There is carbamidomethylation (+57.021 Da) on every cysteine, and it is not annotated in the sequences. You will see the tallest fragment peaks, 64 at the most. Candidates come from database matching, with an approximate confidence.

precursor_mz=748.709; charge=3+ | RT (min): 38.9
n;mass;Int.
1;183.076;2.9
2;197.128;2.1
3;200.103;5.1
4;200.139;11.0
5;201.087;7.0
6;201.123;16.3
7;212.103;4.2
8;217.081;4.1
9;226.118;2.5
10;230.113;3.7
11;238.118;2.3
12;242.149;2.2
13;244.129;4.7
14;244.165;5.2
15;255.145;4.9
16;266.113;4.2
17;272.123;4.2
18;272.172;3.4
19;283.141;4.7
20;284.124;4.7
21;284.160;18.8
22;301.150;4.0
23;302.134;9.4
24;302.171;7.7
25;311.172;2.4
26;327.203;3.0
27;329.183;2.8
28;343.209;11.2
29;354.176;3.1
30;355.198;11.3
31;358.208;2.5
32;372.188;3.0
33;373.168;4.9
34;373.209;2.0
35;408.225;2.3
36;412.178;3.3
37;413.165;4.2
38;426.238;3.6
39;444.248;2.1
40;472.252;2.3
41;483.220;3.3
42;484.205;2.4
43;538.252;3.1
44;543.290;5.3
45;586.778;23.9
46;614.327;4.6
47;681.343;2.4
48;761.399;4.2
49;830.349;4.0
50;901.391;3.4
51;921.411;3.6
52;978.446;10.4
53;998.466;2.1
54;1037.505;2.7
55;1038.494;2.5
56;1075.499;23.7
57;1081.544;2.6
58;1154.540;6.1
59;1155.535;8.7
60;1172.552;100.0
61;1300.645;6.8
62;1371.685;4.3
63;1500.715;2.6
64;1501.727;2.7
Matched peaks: 272.172 (y2), 343.209 (y3), 472.252 (y4), 543.290 (y5), 614.327 (y6), 761.399 (y7), 978.446 (y9), 1075.499 (y10), 538.252 (y10^2+), 1172.552 (y11), 586.778 (y11^2+), 1300.645 (y12), 1371.685 (y13), 1500.715 (y14), 201.123 (b2), 302.171 (b3), 373.209 (b4), 444.248 (b5), 255.145 (y2-17), 1154.540 (y11-18), 1155.535 (y11-17), 284.160 (b3-18), 355.198 (b4-18), 426.238 (b5-18), 183.076 (int AE-18), 200.103 (int AQ), 200.139 (int AK), 201.087 (int AE), 212.103 (int QT-18), 226.118 (int TAA-18), 230.113 (int QT), 244.129 (int TAA), 272.123 (int AEA), 283.141 (int AQT-18), 284.124 (int TAE-18), 301.150 (int AQT), 302.134 (int TAE), 311.172 (int EAK-18), 329.183 (int EAK), 372.188 (int TAAQ), 1501.727 (y14 isotope)
Shortlist:
1. SLTAAQTAEAKPPGCFAAEAPR (99%)
PTMs: only the fixed ones; Calculated mass: 2243.1005 Da; Matched intensity: 84%; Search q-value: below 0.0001

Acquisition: In terms of species, the sample is from Leishmania mexicana MHOM/GT/2001/U1103. The peptides come from proteins digested with trypsin. The spectra come from Q Exactive, and fragmentation was by HCD.